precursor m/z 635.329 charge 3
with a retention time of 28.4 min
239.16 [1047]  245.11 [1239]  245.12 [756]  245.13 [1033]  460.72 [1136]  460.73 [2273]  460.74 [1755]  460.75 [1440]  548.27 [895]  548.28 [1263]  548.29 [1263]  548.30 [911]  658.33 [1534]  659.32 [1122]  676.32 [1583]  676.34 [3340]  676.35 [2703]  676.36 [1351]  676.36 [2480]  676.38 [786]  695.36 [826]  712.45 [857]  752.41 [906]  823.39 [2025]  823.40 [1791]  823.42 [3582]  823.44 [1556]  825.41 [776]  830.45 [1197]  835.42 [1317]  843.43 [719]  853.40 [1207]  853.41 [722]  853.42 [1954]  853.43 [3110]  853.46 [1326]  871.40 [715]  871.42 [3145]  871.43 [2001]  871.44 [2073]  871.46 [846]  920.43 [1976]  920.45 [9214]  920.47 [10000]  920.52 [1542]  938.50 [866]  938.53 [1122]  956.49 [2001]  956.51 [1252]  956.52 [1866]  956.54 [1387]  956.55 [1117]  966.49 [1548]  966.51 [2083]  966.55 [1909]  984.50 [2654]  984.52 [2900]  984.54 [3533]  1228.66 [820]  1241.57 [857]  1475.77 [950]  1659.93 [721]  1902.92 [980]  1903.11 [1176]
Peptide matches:
- EDGVVRGASIPFQFRPE | firm, 99%
Elemental formula: C85H130N24O26
Explained intensity: 35%
Bonds covered: 8 of 16
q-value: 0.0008
Protein match: Calcium-binding and coiled-coil domain-containing protein 2 (CALCOCO2, Q13137)
Residues: 112-128
Protein's organism: Homo sapiens
Neutral mass: 1902.965 Da
Order not shown by the fragments: E1-D2, G3-V4, V5-S9, F14-R15, P16-E17
Interpreted peaks: 920.47 y7, 676.34 y5, 871.42 b9, 984.52 b10, 460.73 y7 2+, 853.42 b9-H2O, 956.52 a10, 823.40 y6, 966.49 b10-H2O, 658.33 y5-H2O, 676.36 int(PFQFR), 548.28 y4, 245.11 y2, 830.45 b15 2+, 659.32 y5-NH3, 752.41 y13 2+, 1228.66 b12, 1659.93 y15, 843.43 a9

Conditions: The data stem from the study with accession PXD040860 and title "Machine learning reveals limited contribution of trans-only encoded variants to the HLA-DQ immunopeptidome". Origin (species): Homo sapiens. Sample conditions: run type: fraction series; strain: IHW09043; material: HLA-homozygous B lymphoblastoid cells; medium: RPMI with 15% fetal bovine serum and sodium pyruvate; extract: HLA-DQ-bound peptides (SPVL3 antibody affinity eluate); fraction: RP-HPLC fraction 22. No protease step here; the peptides were measured undigested. Tandem mass spectra were obtained on TripleTOF 5600.